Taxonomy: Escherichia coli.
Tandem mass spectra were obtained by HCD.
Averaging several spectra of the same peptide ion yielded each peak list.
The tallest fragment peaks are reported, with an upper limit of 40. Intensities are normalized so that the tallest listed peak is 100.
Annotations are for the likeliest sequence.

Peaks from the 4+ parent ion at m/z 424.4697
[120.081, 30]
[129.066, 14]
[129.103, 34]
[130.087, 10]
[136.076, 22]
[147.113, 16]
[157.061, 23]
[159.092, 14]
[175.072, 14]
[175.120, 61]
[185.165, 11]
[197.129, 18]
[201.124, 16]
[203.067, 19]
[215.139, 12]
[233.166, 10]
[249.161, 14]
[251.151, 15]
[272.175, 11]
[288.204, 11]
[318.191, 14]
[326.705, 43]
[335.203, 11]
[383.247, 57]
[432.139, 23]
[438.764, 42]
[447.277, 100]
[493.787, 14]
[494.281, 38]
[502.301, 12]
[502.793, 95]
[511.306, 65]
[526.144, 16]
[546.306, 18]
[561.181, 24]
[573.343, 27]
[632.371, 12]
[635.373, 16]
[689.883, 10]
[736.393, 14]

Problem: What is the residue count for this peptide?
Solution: The peptide has 14 residues.

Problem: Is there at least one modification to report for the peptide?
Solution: None.

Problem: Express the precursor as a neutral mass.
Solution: That works out to 1693.850 Da: (m/z − 1.00728) × 4.

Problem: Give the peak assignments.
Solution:
a2	175.07
y1	175.12
b2	203.07
internal-HL	251.15
y5-NH3++	318.19
y5++	326.71
y6++	383.25
b4	432.14
y7-NH3++	438.76
y7++	447.28
y8-NH3++	502.79
y8++	511.31
b5	561.18
y10++	632.37
y5-NH3	635.37
y11++	689.88

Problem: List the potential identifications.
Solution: SDNDELQQIAHLRR
Estimated confidence: confident
Runners-up: none

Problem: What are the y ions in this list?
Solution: y1, y5, y6, y7, y8, y10 and y11.

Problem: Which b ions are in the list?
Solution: b2, b4 and b5.

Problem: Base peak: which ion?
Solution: m/z 447.277, ion y7++, the last 7 residues (QIAHLRR), charge 2+.

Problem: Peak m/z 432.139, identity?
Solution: mz=432.139; ion=b4; description=the first 4 residues (SDND), charge 1+